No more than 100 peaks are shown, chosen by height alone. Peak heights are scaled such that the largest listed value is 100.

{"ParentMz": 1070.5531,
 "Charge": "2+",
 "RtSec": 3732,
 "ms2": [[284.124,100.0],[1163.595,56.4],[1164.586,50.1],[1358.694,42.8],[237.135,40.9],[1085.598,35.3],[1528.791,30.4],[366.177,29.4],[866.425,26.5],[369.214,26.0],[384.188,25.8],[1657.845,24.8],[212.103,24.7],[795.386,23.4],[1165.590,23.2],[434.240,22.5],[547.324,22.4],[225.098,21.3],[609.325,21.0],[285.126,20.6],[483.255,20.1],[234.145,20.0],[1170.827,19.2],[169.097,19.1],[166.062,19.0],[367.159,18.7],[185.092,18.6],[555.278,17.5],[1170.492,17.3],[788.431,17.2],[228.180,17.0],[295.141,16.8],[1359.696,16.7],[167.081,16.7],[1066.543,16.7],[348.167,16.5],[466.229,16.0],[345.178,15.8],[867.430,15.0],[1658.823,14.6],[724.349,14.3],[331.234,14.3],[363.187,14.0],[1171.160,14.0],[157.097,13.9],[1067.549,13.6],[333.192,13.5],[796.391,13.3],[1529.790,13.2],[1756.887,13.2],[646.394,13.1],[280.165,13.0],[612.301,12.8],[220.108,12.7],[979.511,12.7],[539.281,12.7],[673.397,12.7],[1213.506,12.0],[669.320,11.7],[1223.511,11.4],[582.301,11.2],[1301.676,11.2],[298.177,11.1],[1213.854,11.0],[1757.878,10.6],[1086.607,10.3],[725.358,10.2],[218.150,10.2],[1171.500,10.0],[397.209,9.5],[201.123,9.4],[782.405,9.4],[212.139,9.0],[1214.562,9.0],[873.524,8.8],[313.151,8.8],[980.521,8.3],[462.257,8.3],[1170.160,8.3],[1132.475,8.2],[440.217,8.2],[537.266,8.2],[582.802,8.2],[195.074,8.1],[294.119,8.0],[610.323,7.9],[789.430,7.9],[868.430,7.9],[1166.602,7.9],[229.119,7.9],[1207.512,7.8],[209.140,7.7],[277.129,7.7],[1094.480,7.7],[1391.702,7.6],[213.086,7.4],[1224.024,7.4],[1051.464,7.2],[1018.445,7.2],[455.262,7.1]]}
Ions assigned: 333.19: y2 +WK, 434.24: y3 +T, 547.32: y4 +I, 646.39: y5 +V, 873.52: y7 +NL, 1085.60: y9 +PD, 1301.68: y11 +SE, 1358.69: y12 +G, 1528.79: y14 +GL, 1657.85: y15 +E, 212.10: b2 +NP, 313.15: b3 +T, 384.19: b4 +A, 483.26: b5 +V, 612.30: b6 +E, 669.32: b7 +G, 782.41: b8 +L, 195.07: b2-NH3, 295.14: b3-H2O, 366.18: b4-H2O, 367.16: b4-NH3, 466.23: b5-NH3, 455.26: a5, 369.21: internal PTAV, 440.22: internal PDNL, 539.28: internal PDNLV, 555.28: internal PTAVEG, 1086.61: y9 13C, 1359.70: y12 13C, 1529.79: y14 13C
ID: NPTAVEGLGSEPDNLVITWK [confident]
Modified residues: none | Monoisotopic mass: 2139.0848 Da | Precursor error: +3.2 ppm | Bonds covered: 14 of 19 | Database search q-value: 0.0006 | Protein's organism: Homo sapiens

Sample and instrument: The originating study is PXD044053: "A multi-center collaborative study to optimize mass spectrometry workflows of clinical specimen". Species sampled: Homo sapiens. Round-robin benchmarking of clinical proteomics workflows: six laboratories analysed the same pooled human plasma and cerebrospinal fluid samples with their own best-practice sample preparation and LC-MS setups, in two rounds before and after sharing protocols. Workflows were compared for identifications, data completeness, retention time and quantitative precision, and inter-laboratory reproducibility. The proteins had been digested by trypsin. Fragmentation by HCD.